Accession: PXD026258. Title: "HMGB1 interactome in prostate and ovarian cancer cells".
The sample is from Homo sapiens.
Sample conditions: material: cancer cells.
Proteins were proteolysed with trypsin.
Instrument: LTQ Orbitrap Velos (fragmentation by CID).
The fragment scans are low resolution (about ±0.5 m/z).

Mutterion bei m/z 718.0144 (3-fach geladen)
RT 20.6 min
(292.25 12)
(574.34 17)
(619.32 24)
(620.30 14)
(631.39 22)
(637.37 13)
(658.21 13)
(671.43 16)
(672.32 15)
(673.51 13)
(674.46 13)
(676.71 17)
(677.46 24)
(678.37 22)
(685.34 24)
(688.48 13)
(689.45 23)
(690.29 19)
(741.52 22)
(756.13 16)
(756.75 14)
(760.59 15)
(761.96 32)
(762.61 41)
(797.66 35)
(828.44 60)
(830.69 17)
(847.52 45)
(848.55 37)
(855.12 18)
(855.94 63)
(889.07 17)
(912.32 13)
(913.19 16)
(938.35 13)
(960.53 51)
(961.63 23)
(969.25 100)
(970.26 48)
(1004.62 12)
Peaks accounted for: y5 631.39, y6 760.59, y7 847.52, y8 960.53, y10^2+ 619.32, y11^2+ 676.71, y13^2+ 797.66, y14^2+ 855.12, y15^2+ 912.32, y16^2+ 969.25, y8 iso1 961.63
Proposed sequence: SKNNDLQDNYLSEQNKNK - 99%
Modifications: none | Formula: C88H142N28O35 | Share of listed intensity explained: 35% | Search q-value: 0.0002 | Protein match: Leucine zipper protein 1 (LUZP1, Q86V48) | Location: 317-334 | Observed mass: 2151.021 Da | Residues the ladder does not order: S1-K2, L6-Q7, N9-Y10, Q14-K18